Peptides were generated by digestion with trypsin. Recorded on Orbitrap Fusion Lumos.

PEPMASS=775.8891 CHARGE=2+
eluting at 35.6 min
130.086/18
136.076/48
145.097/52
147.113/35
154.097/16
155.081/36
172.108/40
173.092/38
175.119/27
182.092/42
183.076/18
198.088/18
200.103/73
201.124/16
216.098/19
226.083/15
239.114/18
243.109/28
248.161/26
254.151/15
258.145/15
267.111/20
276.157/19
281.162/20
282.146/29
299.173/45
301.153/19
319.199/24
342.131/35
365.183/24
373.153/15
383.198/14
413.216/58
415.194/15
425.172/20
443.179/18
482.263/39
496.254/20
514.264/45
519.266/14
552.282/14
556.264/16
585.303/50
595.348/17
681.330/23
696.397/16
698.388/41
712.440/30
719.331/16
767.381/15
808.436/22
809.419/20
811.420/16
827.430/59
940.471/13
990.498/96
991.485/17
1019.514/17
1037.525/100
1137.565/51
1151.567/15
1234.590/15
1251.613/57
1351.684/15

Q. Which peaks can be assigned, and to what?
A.
y1	147.11
y2	248.16
y3	319.20
y4	482.26
y5	595.35
y6	696.40
y7	811.42
y8	940.47
y9	1037.53
y9(2+)	519.27
y10	1151.57
y12	1351.68
b2	200.10
b3	299.17
b5	514.26
y1-NH3	130.09
y9-H2O	1019.51
y11-H2O	1234.59
b2-H2O	182.09
b2-NH3	183.08
b3-H2O	281.16
b3-NH3	282.15
b4-NH3	383.20
b5-H2O	496.25
a2	172.11
precursor-NH3(2+)	767.38
int AT-CO	145.10
int AT-H2O	155.08
int AT	173.09
int TN-H2O	198.09
int VT	201.12
int TN	216.10
int PEN[+0.9840]	342.13
int PEN[+0.9840]T	443.18
int PEN[+0.9840]TL	556.26
int PEN[+0.9840]TLY	719.33
immonium Y	136.08

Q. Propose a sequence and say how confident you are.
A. QAVTNPEN[+0.9840]TLYATK
Confidence: 99%
Close rivals: none found

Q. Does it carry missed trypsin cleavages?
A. No site was missed.

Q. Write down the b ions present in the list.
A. b2, b3 and b5.

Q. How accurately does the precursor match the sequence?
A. The expected m/z is 775.8885, making the error +0.8 ppm.